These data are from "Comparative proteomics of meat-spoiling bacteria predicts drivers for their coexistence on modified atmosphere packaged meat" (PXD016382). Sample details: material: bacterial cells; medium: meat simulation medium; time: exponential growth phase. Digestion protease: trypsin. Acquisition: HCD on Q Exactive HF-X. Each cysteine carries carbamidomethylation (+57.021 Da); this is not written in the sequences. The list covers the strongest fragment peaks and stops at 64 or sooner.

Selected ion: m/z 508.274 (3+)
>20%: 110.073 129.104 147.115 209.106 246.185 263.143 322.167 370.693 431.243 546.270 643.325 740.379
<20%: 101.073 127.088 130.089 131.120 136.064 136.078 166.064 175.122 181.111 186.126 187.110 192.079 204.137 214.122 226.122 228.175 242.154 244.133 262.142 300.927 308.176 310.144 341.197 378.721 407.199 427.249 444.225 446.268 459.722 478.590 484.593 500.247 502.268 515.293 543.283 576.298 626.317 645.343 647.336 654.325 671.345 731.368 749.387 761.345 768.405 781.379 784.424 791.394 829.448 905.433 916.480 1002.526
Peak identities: y1 +K at 147.115, y2 +G at 204.137, y3 +H at 341.197, y7 at 749.387, y10 +GT[Dehydrated]I at 1002.526, y14^3 at 484.593, b2 +AH at 209.106, b3 +V at 308.176, y1-H2O at 129.104, y1-NH3 at 130.089, y2-H2O at 186.126, y2-NH3 at 187.110, y7-H2O at 731.368, b8-H2O^2 at 378.721, a2 at 181.111, precursor-H2O^3 at 502.268, imm(H) at 110.073
Match: AHVNVGT[Dehydrated]IGHVDHGK
Reliability: 60%
Other possibilities: AHVNVGTIGHVD[Dehydrated]HGK [25%]
Same sequence; the site is what is uncertain.
Protein: Elongation factor Tu (tuf, A0A1D2KGU1) | Residues: 11-25 | Neutral mass: 1521.800 Da